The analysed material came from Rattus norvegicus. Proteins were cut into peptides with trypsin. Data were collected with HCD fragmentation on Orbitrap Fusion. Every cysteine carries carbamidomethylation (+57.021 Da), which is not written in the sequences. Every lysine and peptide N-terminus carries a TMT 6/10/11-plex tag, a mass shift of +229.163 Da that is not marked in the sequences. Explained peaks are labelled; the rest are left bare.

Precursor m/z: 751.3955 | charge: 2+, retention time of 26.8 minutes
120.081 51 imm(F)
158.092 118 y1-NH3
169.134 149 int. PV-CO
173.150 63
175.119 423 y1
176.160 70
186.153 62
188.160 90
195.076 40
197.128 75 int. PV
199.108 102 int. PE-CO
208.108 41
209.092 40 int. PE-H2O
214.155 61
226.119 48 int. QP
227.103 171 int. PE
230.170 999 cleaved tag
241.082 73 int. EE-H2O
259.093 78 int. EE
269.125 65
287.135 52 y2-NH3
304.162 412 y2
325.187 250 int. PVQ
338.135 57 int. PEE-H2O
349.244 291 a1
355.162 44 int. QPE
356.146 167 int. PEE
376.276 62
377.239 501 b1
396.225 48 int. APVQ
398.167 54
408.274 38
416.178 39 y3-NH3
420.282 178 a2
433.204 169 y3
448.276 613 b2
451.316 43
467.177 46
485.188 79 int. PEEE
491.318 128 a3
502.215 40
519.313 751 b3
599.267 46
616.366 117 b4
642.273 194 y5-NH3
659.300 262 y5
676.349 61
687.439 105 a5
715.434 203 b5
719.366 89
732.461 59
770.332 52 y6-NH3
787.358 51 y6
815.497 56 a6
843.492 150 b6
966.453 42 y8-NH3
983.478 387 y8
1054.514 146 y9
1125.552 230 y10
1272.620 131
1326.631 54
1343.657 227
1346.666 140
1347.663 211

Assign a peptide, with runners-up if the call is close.
1. FAAPVQPEEER, 99%